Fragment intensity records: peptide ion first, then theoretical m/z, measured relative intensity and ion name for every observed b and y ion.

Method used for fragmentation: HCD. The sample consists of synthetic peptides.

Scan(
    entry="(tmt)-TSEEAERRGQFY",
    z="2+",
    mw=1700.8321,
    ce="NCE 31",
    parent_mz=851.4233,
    ions=[(331.218, 13, "b(1)"), (513.759, 8, "y(8) 2+"), (547.292, 31, "b(3)"), (578.281, 26, "y(9) 2+"), (594.812, 29, "b(8) 2+"), (623.323, 10, "b(9) 2+"), (670.331, 33, "y(5)"), (676.335, 40, "b(4)"), (686.318, 8, "y(11) 2+"), (687.352, 20, "b(10) 2+"), (747.372, 47, "b(5)"), (760.886, 55, "b(11) 2+"), (826.432, 100, "y(6)"), (876.415, 98, "b(6)"), (1026.512, 32, "y(8)"), (1032.516, 11, "b(7)"), (1155.554, 21, "y(9)"), (1284.597, 7, "y(10)"), (1371.629, 13, "y(11)")]
)

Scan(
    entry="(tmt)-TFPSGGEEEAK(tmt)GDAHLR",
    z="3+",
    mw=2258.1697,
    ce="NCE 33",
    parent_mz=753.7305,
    ions=[(175.119, 54, "y(1)"), (288.203, 10, "y(2)"), (331.218, 64, "b(1)"), (425.262, 8, "y(3)"), (478.286, 40, "b(2)"), (496.299, 100, "y(4)"), (513.306, 2, "y(7) 2+"), (548.825, 10, "y(8) 2+"), (575.339, 2, "b(3)"), (611.326, 4, "y(5)"), (613.346, 6, "y(9) 2+"), (662.371, 7, "b(4)"), (668.347, 11, "y(6)"), (677.867, 7, "y(10) 2+"), (719.393, 4, "b(5)"), (742.389, 3, "y(11) 2+"), (770.899, 4, "y(12) 2+"), (776.414, 8, "b(6)"), (796.422, 5, "b(11) 2+"), (799.410, 5, "y(13) 2+"), (824.933, 3, "b(12) 2+"), (842.926, 7, "y(14) 2+"), (882.446, 36, "b(13) 2+"), (891.453, 34, "y(15) 2+"), (905.457, 11, "b(7)"), (917.965, 11, "b(14) 2+"), (964.987, 13, "y(16) 2+"), (986.494, 4, "b(15) 2+"), (1025.605, 4, "y(7)"), (1034.499, 8, "b(8)"), (1043.036, 6, "b(16) 2+"), (1096.642, 4, "y(8)"), (1163.542, 7, "b(9)"), (1225.685, 3, "y(9)"), (1234.579, 2, "b(10)"), (1597.813, 3, "y(13)"), (1684.845, 3, "y(14)"), (1781.898, 4, "y(15)")]
)

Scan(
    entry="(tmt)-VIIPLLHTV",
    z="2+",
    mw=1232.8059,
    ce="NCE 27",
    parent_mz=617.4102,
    ions=[(110.071, 40, "imm(H)"), (219.134, 5, "y(2)"), (329.239, 5, "b(1)"), (356.193, 38, "y(3)"), (442.323, 4, "b(2)"), (469.277, 5, "y(4)"), (508.347, 98, "b(7) 2+"), (555.407, 24, "b(3)"), (558.871, 100, "b(8) 2+"), (652.460, 1, "b(4)"), (679.414, 5, "y(6)"), (765.544, 20, "b(5)"), (878.628, 52, "b(6)"), (905.582, 1, "y(8)"), (1015.687, 1, "b(7)")]
)

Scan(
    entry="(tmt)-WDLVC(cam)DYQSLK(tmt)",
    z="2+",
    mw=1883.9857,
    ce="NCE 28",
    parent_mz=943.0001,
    ions=[(376.276, 65, "y(1)"), (416.250, 35, "b(1)"), (434.260, 3, "y(5) 2+"), (489.360, 23, "y(2)"), (531.276, 100, "b(2)"), (576.392, 31, "y(3)"), (644.361, 41, "b(3)"), (704.450, 13, "y(4)"), (743.429, 53, "b(4)"), (867.514, 73, "y(5)"), (903.460, 13, "b(5)"), (982.541, 13, "y(6)"), (1018.487, 57, "b(6)"), (1142.571, 31, "y(7)"), (1181.550, 6, "b(7)"), (1241.640, 11, "y(8)"), (1309.608, 5, "b(8)"), (1354.724, 17, "y(9)"), (1396.641, 4, "b(9)"), (1469.751, 9, "y(10)"), (1509.724, 4, "b(10)")]
)

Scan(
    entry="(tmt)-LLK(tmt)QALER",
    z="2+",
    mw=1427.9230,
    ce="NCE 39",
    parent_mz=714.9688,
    ions=[(175.119, 100, "y(1)"), (304.162, 9, "y(2)"), (343.254, 76, "b(1)"), (417.246, 9, "y(3)"), (456.338, 43, "b(2)"), (471.331, 33, "b(4) 2+"), (488.283, 15, "y(4)"), (506.850, 22, "b(5) 2+"), (563.392, 6, "b(6) 2+"), (616.341, 9, "y(5)"), (627.913, 8, "b(7) 2+"), (813.596, 14, "b(3)"), (941.655, 23, "b(4)"), (973.599, 10, "y(6)"), (1012.692, 9, "b(5)"), (1086.683, 16, "y(7)"), (1125.776, 8, "b(6)")]
)

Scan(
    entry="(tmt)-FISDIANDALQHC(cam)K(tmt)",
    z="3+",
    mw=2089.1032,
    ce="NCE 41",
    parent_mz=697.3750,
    ions=[(337.186, 17, "y(3) 2+"), (376.276, 34, "y(1)"), (377.239, 18, "b(1)"), (490.323, 14, "b(2)"), (493.276, 1, "y(6) 2+"), (536.306, 66, "y(2)"), (577.355, 8, "b(3)"), (673.365, 33, "y(3)"), (692.382, 100, "b(4)"), (801.424, 8, "y(4)"), (805.466, 34, "b(5)"), (876.503, 20, "b(6)"), (914.508, 5, "y(5)"), (985.545, 3, "y(6)"), (990.546, 3, "b(7)"), (1105.573, 18, "b(8)"), (1176.610, 8, "b(9)"), (1214.615, 1, "y(8)"), (1289.694, 2, "b(10)"), (1417.752, 1, "b(11)")]
)